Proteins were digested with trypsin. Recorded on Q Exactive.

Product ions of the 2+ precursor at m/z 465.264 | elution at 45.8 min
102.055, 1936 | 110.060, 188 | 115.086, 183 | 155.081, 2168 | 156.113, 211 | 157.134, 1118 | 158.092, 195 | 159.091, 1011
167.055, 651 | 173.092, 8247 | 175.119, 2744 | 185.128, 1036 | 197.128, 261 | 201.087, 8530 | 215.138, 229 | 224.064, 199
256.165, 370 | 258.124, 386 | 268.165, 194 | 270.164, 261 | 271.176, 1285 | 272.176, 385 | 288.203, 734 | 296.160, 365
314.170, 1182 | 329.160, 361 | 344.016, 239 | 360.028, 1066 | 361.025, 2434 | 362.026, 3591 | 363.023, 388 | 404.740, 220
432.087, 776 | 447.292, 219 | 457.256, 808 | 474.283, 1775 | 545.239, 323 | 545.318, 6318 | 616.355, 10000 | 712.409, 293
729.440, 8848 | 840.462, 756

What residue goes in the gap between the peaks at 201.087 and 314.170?
A residue mass of 113.084, that of leucine or isoleucine (L/I), matches the observed gap of 113.083.

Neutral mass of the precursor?
The value is 928.513 Da, the product of (m/z − 1.00728) and 2.

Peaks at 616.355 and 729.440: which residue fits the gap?
Observed difference: 113.085. Matching residue: leucine or isoleucine (L/I). Residue mass: 113.084.

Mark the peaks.
y1: 175.119
y2: 288.203
y3: 474.283
y4: 545.318
y5: 616.355
y6: 729.440
b2: 201.087
b3: 314.170
y1-NH3: 158.092
y2-NH3: 271.176
y3-NH3: 457.256
y6-NH3: 712.409
b3-H2O: 296.160
a2: 173.092
internal LA-CO: 157.134
internal LA: 185.128
internal LAA: 256.165
internal AW: 258.124
internal AAW: 329.160
immonium E: 102.055
immonium W: 159.091

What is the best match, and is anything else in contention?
{"AELAAWLR": "very strong"}

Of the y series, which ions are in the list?
y1, y2, y3, y4, y5 and y6.